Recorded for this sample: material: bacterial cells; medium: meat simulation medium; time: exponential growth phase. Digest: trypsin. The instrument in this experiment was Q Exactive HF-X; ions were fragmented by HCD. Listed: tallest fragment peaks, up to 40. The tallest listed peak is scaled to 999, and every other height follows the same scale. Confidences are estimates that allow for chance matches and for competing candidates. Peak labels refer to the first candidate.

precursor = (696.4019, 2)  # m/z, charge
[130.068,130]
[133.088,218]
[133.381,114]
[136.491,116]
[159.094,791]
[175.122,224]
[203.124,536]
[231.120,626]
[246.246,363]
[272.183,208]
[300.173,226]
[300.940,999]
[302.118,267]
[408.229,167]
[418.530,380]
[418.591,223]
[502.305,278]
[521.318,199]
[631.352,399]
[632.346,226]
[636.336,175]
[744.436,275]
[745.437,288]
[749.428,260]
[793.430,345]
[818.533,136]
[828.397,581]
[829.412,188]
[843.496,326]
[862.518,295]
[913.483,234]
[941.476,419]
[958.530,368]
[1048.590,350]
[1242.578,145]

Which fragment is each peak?
408.23 -> y3+ | 521.32 -> y4+ | 636.34 -> y5+ | 749.43 -> y6+ | 862.52 -> y7+ | 1048.59 -> y8+ | 231.12 -> b2+ | 203.12 -> a2+ | 159.09 -> W immonium

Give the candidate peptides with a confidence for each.
VMLWLIDINFK
Estimated confidence: 99%
Other candidates: none

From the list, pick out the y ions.
y3, y4, y5, y6, y7 and y8.

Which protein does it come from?
UDP-glucose 4-epimerase (RAK27_15495, A0AAW9JZH4, Carnobacterium maltaromaticum), residues 201 to 211.